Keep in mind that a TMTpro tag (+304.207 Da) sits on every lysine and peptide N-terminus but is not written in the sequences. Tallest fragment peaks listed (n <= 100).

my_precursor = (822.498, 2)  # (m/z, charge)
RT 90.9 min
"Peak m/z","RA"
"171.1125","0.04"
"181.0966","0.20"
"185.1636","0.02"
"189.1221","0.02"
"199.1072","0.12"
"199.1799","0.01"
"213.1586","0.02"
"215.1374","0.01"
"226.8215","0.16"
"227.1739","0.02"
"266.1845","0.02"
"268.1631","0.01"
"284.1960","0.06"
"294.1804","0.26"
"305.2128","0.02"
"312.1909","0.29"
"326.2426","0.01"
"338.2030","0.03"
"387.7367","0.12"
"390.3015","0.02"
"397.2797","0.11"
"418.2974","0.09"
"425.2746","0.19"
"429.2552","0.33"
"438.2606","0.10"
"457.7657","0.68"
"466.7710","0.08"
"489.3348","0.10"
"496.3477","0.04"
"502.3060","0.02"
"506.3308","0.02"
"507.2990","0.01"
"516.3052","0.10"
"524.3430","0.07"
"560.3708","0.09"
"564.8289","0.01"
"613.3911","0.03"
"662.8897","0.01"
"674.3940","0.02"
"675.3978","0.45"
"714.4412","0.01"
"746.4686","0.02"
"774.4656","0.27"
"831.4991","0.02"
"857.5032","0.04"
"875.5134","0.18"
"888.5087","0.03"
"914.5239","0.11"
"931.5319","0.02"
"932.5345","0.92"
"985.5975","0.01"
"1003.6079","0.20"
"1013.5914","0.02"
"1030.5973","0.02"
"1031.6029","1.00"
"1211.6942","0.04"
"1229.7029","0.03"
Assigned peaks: 189.12 (y2) | 613.39 (y6) | 418.30 (b1) | 489.33 (b2) | 560.37 (b3) | 675.40 (b4) | 774.47 (b5) | 875.51 (b6) | 932.53 (b7) | 1031.60 (b8) | 1229.70 (b10) | 171.11 (y2-H2O) | 284.20 (y3-H2O) | 397.28 (y4-H2O) | 857.50 (b6-H2O) | 914.52 (b7-H2O) | 1013.59 (b8-H2O) | 1211.69 (b10-H2O) | 390.30 (a1) | 746.47 (a5) | 1003.61 (a8) | 181.10 (internal-PT-H2O) | 185.16 (internal-LV-CO) | 199.11 (internal-PT) | 199.18 (internal-LL-CO) | 213.16 (internal-LV) | 215.14 (internal-TL) | 227.17 (internal-LL) | 294.18 (internal-PTL-H2O) | 312.19 (internal-PTL) | 326.24 (internal-LLV) | 425.27 (internal-PTLL) | 524.34 (internal-PTLLV) | 305.21 (cleaved tag)
Candidates, best first: {"LAADVTGVPTLLVA": "99%"}
Monoisotopic mass: 1642.9830 Da; Matched intensity: 73%; Bonds covered: 10 of 13; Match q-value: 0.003; Measured neutral mass: 1642.981 Da

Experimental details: Digestion protease: trypsin. Tandem mass spectra were obtained on Orbitrap Fusion Lumos.